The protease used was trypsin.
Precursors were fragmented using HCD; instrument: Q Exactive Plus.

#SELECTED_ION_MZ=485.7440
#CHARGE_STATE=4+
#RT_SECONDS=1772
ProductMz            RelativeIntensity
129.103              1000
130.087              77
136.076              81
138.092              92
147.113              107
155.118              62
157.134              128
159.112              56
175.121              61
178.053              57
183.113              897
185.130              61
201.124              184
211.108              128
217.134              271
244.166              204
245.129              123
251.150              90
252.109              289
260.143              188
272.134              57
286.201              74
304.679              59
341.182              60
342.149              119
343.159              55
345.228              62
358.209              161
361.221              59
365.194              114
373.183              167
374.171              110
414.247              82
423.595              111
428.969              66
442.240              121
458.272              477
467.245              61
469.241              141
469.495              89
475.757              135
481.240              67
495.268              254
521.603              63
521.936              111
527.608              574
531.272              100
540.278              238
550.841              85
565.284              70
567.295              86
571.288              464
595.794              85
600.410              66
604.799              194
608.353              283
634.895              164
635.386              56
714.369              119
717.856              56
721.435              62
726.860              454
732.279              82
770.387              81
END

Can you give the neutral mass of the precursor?
1938.947 Da; that is (m/z − 1.00728) times 4.

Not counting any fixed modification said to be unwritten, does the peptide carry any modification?
No modifications to list.

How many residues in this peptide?
16 residues.

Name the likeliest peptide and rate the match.
1. EVMKPFEENDIIHNPK | 99%

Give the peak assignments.
129.103 [y1-H2O], 527.608 [y13³⁺], 571.288 [y14³⁺], 726.860 [y12²⁺], 252.109 [int HN], 608.353 [y5], 217.134 [int PF-CO], 495.268 [y4], 540.278 [y9²⁺], 244.166 [y2], 604.799 [y10²⁺], 260.143 [int MK], 201.124 [a2], 358.209 [y3], 475.757 [y8²⁺], 211.108 [b2-H2O], 245.129 [int PF], 714.369 [b6-H2O], 342.149 [b3-H2O], 365.194 [int IHN], 374.171 [int PFE], 147.113 [y1], 531.272 [y9-H2O²⁺], 251.150 [int IH], 567.295 [b5-H2O], 595.794 [y10-H2O²⁺], 732.279 [int PFEEND], 130.087 [y1-NH3], 481.240 [p-H2O⁴⁺], 721.435 [y6], 467.245 [y8-NH3²⁺], 341.182 [y3-NH3], 304.679 [y5²⁺], 361.221 [y6²⁺], 717.856 [y12-H2O²⁺], 343.159 [int NDI]

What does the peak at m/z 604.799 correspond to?
Identity of m/z 604.799: y10²⁺ - the last 10 residues (EENDIIHNPK), charge 2+.